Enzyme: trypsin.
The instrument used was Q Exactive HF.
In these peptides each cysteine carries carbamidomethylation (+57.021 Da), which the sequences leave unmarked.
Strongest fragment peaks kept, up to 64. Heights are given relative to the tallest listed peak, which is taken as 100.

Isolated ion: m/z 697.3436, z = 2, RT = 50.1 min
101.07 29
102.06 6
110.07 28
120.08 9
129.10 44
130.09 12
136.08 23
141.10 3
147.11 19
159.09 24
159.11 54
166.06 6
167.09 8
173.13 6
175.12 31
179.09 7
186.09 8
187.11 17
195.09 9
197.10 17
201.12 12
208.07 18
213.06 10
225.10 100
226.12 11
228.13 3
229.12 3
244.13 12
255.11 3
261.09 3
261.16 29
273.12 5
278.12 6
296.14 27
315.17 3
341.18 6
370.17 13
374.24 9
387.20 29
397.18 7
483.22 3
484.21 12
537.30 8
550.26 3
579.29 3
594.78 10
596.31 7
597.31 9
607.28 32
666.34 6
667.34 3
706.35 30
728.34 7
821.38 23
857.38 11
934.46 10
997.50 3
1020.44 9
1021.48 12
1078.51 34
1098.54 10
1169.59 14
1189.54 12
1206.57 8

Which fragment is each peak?
225.10 b2, 129.10 y1-H2O, 261.16 y2, 110.07 imm H, 296.14 b3, 136.08 imm Y, 147.11 y1, 197.10 a2, 1169.59 y10, 484.21 b5, 244.13 y2-NH3, 130.09 y1-NH3, 201.12 int. SL, 857.38 b8, 1098.54 y9, 597.31 b6, 374.24 y3, 1020.44 b9, 537.30 y4, 728.34 b7, 397.18 b4, 102.06 imm E, 278.12 b3-H2O, 173.13 int. SL-CO, 666.34 y5, 228.13 int. IN, 997.50 y8, 579.29 b6-H2O, 261.09 int. ME

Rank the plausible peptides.
SHATSLMEYINK
Confidence: confident, 99%
Probable co-eluting peptide: SVQGSLDVGYPDR, charge 2, m/z 696.84; its peaks: 175.12 y1, 187.11 b2, 315.17 b3, 387.20 y3, 550.26 y4, 607.28 y5, 706.35 y6, 821.38 y7, 934.46 y8, 1078.51 y10, 1206.57 y11